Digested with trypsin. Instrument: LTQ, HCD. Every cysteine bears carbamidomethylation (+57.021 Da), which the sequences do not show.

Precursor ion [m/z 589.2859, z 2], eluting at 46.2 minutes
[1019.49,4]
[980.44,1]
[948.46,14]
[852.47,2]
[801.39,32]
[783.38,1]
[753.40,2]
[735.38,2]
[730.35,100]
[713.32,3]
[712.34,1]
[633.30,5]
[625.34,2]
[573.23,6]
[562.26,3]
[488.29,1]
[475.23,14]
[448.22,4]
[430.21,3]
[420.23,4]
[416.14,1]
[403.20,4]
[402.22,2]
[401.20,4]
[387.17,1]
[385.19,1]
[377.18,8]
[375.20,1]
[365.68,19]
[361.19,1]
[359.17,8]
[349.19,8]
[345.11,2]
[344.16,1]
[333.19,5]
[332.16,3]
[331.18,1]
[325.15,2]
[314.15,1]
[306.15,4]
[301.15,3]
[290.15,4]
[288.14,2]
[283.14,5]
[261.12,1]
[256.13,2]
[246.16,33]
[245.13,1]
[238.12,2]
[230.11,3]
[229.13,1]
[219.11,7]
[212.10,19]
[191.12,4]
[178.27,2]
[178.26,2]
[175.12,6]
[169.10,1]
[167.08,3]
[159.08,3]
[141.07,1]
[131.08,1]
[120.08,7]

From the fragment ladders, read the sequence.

The precursor has m/z 589.2859 and charge 2+, which gives a neutral mass of 1176.557 Da.

y ladder as read from the C-terminus, with water plus a proton (19.018) as the base:
y1 175.12: +156.10 = R
y3 333.19: +158.07 = perhaps A + S, or G + T (order unknown)
y5 562.26: +229.07 = perhaps D + N (order unknown)
y6 633.30: +71.04 = A
y8 801.39: +168.09 = perhaps A + P (order unknown)
y9 948.46: +147.07 = F
y10 1019.49: +71.03 = A
From the last y ion to the intact peptide (MH+): 158.07 = perhaps A + S, or G + T (order unknown)

Reading from the N-terminal end, the b series starts at a proton (1.007):
b2 159.08: +158.07 = perhaps A + S, or G + T (order unknown)
b3 230.11: +71.03 = A
b4 377.18: +147.07 = F
b5 448.22: +71.04 = A
b(n) 730.35: +282.13 = a gap that this step does not resolve

Between the cleavages of b 448.22 and y 633.30, by the precursor mass: 97.05 = P
Between the cleavages of b 730.35 and y 562.26, by the precursor mass: 114.04 = N
Between the cleavages of b 730.35 and y 333.19, by the precursor mass: 115.03 = D

The steps fix <158.07>AFAPAND<158.07>R, where a mass stands for residues that they leave open.

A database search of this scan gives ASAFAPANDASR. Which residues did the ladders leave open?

Gap 158.07 -> AS (158.069)
Gap 158.07 -> AS (158.069)
The peptide's calculated mass is 1176.552 Da.

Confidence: secure, 99%
Explained peaks:
ion	m/z
imm. F	120.08
a2	131.08
b2-H2O	141.07
b2	159.08
int AP	169.10
y1	175.12
int AF-CO	191.12
b3-H2O	212.10
int AF	219.11
b3	230.11
int PAN	283.14
int SAF-H2O	288.14
int AFA	290.15
int SAF	306.15
y3	333.19
a4	349.19
b4-H2O	359.17
y7++	365.68
b4	377.18
y8++	401.20
a5	420.23
b5-H2O	430.21
b5	448.22
y5	562.26
y6	633.30
b8-H2O	712.34
b8-NH3	713.32
b8	730.35
y8-H2O	783.38
y8	801.39
y9	948.46
y10	1019.49